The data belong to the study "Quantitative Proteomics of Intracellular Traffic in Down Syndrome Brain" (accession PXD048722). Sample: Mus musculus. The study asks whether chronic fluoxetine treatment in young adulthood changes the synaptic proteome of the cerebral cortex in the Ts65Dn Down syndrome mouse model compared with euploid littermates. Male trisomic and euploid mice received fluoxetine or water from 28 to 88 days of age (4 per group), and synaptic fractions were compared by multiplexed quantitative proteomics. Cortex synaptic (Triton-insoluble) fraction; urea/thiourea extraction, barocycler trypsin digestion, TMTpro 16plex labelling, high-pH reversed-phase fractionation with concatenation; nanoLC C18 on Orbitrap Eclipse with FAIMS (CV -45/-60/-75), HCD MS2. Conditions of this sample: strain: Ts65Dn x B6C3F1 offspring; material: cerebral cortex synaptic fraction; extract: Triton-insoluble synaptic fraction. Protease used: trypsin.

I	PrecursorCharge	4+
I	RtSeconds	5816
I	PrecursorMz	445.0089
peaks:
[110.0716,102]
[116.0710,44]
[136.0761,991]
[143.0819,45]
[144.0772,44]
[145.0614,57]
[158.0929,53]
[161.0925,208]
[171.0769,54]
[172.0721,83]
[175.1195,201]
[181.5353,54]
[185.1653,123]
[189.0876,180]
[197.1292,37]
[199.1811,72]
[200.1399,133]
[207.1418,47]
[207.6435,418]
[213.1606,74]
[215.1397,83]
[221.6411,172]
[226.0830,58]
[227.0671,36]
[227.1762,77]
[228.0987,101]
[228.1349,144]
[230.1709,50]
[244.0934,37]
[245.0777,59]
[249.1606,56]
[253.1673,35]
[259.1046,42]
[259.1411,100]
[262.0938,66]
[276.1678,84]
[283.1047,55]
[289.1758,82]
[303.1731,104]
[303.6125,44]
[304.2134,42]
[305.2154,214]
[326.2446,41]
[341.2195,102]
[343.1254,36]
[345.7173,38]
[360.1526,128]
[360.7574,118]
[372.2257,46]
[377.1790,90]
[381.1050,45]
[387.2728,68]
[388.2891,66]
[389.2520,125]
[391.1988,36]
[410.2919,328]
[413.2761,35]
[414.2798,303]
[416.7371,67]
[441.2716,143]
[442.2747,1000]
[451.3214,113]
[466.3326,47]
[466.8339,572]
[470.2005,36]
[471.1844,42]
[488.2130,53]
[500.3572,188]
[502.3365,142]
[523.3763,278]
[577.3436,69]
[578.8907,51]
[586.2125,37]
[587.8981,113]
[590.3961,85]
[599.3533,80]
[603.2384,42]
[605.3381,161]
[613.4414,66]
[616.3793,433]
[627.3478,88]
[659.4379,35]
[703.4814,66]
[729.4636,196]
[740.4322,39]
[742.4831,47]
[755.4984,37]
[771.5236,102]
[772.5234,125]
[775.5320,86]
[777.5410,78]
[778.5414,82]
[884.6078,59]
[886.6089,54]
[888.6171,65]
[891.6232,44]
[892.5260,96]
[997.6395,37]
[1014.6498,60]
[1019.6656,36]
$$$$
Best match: TSGNQDEILVIRK[TMTpro]
Estimated probability: 0.99
Formula: C70[13C]7H134N20[15N]2O25
Matched intensity: 26%
Source protein: Dynamin-1 (Dnm1, P39053)
Taxon: Mus musculus
Neutral mass: 1776.006 Da
Peak assignments:
466.8339	y5++
410.2919	y4++
523.3763	y6++
305.2154	intact tag
161.0925	a2
189.0876	b2
360.1526	b4
360.7574	y3++
451.3214	y1
587.8981	y7++
228.0987	b3-H2O
590.3961	y2-NH3
703.4814	y3-NH3
171.0769	b2-H2O
488.2130	b5
578.8907	y7-H2O++
603.2384	b6
259.1046	int SGN
304.2134	y2++
471.1844	b5-NH3
326.2446	int ILV
586.2125	b6-NH3
470.2005	b5-H2O
343.1254	b4-NH3